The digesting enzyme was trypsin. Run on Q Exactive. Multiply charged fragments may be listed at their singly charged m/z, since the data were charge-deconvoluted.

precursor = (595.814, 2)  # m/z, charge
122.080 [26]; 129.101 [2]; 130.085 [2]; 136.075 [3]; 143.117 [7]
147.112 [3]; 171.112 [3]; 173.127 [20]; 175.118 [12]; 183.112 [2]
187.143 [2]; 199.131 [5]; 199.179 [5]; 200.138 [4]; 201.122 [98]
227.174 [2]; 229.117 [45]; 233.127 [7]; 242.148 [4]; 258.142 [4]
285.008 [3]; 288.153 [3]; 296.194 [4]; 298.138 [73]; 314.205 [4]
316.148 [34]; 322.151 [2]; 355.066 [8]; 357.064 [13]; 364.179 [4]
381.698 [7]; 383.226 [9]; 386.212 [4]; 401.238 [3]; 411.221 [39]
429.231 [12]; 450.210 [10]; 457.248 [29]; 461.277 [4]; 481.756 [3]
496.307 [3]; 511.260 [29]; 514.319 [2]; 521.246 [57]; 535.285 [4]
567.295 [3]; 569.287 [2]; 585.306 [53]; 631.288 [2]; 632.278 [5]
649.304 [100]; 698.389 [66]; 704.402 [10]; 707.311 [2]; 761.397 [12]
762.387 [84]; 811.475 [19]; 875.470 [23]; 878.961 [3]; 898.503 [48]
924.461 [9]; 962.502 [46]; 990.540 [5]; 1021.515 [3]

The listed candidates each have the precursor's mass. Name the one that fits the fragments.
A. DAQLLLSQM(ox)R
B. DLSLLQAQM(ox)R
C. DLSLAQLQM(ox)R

DLSLLQAQM(ox)R, option B. The counts of b and y ions that match are 3 for A, 13 for B and 11 for C.

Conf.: 0.99
Peak labels: y1 (175.12), internal LL-CO (199.18), a2 (201.12), internal LL (227.17), b2 (229.12), internal LQ (242.15), a3 (288.15), internal LSL-H2O (296.19), b3-H2O (298.14), internal LSL (314.21), b3 (316.15), y2 (322.15), y6(2+) (381.70), y3-CH4SO (386.21), a4 (401.24), b4-H2O (411.22), b4 (429.23), y3 (450.21), y4-CH4SO (457.25), y8(2+) (481.76), y4 (521.25), y5-CH4SO (585.31), y5-NH3 (632.28), y5 (649.30), y6-CH4SO (698.39), y6 (762.39), y7-CH4SO (811.48), y7 (875.47), y8-CH4SO (898.50), y8 (962.50)